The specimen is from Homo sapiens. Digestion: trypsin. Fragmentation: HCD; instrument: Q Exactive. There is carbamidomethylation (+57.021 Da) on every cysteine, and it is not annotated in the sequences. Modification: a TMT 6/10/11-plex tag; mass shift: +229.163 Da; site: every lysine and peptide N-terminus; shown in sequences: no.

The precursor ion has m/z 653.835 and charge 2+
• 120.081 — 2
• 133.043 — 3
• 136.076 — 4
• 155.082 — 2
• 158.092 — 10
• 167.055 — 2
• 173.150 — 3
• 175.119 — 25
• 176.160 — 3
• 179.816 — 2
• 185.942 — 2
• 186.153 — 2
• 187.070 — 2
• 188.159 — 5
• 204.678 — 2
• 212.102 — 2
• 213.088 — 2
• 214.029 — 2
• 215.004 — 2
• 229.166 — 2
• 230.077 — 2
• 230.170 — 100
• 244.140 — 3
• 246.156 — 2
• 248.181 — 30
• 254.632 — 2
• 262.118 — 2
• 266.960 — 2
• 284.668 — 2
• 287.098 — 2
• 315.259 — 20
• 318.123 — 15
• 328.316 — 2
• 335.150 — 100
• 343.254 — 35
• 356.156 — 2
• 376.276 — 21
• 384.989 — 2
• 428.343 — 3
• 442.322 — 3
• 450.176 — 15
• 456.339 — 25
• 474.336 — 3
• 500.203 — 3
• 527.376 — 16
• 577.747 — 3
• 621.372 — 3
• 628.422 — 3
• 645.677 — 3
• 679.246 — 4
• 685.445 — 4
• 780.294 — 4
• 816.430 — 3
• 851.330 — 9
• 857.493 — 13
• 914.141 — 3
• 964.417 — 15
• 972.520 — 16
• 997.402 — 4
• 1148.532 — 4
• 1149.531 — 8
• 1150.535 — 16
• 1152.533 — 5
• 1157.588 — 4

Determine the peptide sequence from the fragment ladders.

Charge 2+ and m/z 653.835 put the neutral mass of the precursor at 1305.655 Da.

y ladder as read from the C-terminus, with water plus a proton (19.018) as the base:
y1 175.119: +156.101 = R
y2 335.150: +160.031 = C(+57.02)
y3 450.176: +115.026 = D
y 679.246: +229.070 = maybe D + N; order not shown
y 780.294: +101.048 = T
y 851.330: +71.036 = A
y 964.417: +113.087 = L/I
Mass difference, last y ion to MH+: 342.25 = L/I with the terminal +229.16

Reading the b ions from the N-terminus, with a proton (1.007) as the start:
b1 343.254: +342.247 = L/I with the terminal +229.16
b2 456.339: +113.085 = L/I
b3 527.376: +71.037 = A
b4 628.422: +101.046 = T
b5 685.445: +57.023 = G
b7 857.493: +172.048 = maybe D + G; order not shown
b8 972.520: +115.027 = D
Subtract the last b ion from the whole peptide (MH+, less water): 316.13 = maybe C(+57.02) + R; order not shown

These steps get as far as LLATG[172.048 Da]DCR, leaving the gaps open. Mass does not tell L from I, so L stands for either.

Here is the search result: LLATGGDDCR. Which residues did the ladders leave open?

- GD: calculated 172.048, observed 172.048
Calculated mass 1305.655 Da; observed 1305.655 Da.

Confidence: 0.99
Explained peaks: 335.150 y2, 230.170 tag ion, 343.254 b1, 456.339 b2, 175.119 y1, 315.259 a1, 972.520 b8, 527.376 b3, 318.123 y2-NH3, 450.176 y3, 964.417 y9, 857.493 b7, 158.092 y1-NH3, 851.330 y8, 679.246 y6, 685.445 b5, 780.294 y7, 133.043 immonium C(cam), 628.422 b4, 428.343 a2, 230.077 GGD internal